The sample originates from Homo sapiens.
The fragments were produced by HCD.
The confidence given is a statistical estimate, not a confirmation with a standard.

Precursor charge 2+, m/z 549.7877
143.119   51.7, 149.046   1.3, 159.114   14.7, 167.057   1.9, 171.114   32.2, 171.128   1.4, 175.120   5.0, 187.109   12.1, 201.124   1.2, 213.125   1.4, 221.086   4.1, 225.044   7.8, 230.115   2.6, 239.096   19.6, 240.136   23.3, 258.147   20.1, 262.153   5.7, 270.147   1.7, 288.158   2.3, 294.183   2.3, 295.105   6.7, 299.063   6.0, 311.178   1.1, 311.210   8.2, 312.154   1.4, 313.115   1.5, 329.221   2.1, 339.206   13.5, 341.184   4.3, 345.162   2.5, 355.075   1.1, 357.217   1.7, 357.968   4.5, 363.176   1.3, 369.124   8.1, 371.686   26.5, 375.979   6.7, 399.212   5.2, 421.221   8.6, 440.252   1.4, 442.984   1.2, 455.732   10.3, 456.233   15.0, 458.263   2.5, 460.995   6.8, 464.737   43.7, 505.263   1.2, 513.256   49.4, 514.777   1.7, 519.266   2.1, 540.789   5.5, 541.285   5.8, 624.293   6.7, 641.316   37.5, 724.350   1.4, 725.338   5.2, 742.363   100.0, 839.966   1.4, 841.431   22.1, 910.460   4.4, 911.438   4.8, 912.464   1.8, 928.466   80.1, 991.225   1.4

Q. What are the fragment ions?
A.
mz,ion
143.119,a2
159.114,int(VS-CO)
171.114,b2
175.120,y1
187.109,int(VS)
201.124,int(VT)
230.115,int(TQ)
240.136,b3-H2O
258.147,b3
262.153,y2
270.147,int(SVT-H2O)
288.158,int(SVT)
312.154,y6-H2O(2+)
329.221,a4
339.206,b4-H2O
357.217,b4
363.176,y7-NH3(2+)
371.686,y7(2+)
399.212,y3
421.221,y8(2+)
440.252,b5-H2O
455.732,y9-H2O(2+)
456.233,y4
458.263,b5
464.737,y9(2+)
505.263,y10-H2O(2+)
513.256,y5
540.789,p-H2O(2+)
541.285,p-H2O(2+) 13C
624.293,y6-NH3
641.316,y6
724.350,y7-H2O
725.338,y7-NH3
742.363,y7
841.431,y8
910.460,y9-H2O
911.438,y9-NH3
928.466,y9

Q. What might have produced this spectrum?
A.
#1 AVSVTQGGHSR 99%

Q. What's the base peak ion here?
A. You are looking at y7 at m/z 742.363, which corresponds to the last 7 residues (TQGGHSR), charge 1+.

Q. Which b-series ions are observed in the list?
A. b2, b3, b4 and b5.

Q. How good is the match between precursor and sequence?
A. The error is +2.8 ppm, given a calculated m/z of 549.7862.

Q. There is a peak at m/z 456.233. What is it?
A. That's y4 at m/z 456.233, in other words the last 4 residues (GHSR), charge 1+.